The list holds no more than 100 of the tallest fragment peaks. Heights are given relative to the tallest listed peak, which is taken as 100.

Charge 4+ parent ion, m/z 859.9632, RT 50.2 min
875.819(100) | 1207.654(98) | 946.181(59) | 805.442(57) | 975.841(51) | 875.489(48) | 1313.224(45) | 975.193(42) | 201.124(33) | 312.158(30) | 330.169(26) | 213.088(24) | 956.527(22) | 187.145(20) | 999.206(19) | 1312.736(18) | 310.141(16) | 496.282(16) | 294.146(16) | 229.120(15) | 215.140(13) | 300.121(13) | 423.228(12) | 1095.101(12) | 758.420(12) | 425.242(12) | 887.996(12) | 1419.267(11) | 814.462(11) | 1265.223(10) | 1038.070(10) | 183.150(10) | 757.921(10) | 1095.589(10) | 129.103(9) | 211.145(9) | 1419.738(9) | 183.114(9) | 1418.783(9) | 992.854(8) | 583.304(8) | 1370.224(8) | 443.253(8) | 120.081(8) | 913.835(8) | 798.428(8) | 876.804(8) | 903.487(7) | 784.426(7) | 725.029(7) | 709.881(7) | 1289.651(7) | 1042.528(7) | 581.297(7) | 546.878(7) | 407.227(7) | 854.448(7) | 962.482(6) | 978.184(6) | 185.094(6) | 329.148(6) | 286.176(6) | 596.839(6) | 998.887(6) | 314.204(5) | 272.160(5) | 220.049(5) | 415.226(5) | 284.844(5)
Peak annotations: 757.921 = y14²⁺, 814.462 = y15²⁺ +L, 887.996 = y16²⁺ +F, 956.527 = y17²⁺ +H, 1038.070 = y18²⁺ +Y, 1207.654 = y21²⁺ +PEL, 805.442 = y21³⁺, 1312.736 = y23²⁺ +PL, 875.489 = y23³⁺, 1370.224 = y24²⁺ +D, 913.835 = y24³⁺, 1418.783 = y25²⁺ +P, 946.181 = y25³⁺, 975.193 = y26³⁺ +S, 998.887 = y27³⁺ +A, 229.120 = b2 +EV, 330.169 = b3 +T, 443.253 = b4 +L, 129.103 = y1-H2O, 314.204 = y3-NH3, 312.158 = b3-H2O, 425.242 = b4-H2O, 496.282 = b5-H2O, 583.304 = b6-H2O, 201.124 = a2, 183.150 = int. PL-CO, 185.094 = int. SP, 187.145 = int. TL-CO, 211.145 = int. PL, 213.088 = int. PD, 215.140 = int. TL, 286.176 = int. TLA, 300.121 = int. SPD, 310.141 = int. PDP, 329.148 = int. EQA, 423.228 = int. PDPL, 120.081 = F immonium, 758.420 = y14²⁺ isotope, 875.819 = y23³⁺ isotope
First choice: EVTLASPDPLPELYHFLPGADRFLIGEQALK - 90%
Mods: none | Chemical formula: C160H246N38O46 | Share of listed intensity explained: 72% | Bond coverage: 13 of 30 | Source protein: Phosphoesterase RecJ domain-containing protein (SAMN02745219_00309, A0A1M6B4V9) | Neutral mass: 3435.824 Da | Order not fixed by the main ion series: E1-V2, P9-L10, P11-L13, P18-K31

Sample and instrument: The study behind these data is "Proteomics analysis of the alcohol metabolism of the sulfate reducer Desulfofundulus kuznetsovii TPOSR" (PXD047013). The sample was taken from Desulfofundulus sp. TPOSR. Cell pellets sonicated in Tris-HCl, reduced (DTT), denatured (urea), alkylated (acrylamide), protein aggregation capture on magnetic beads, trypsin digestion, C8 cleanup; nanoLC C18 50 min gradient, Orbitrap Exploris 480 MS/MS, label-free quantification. The sample: strain: TPOSR (DSM 110707); genome: GCF_011393055.1; material: cells; treatment: lactate (20 mM) as electron donor; time: mid-exponential phase. Proteolysis was carried out with trypsin. How were the spectra acquired? On Orbitrap Exploris 480, using HCD.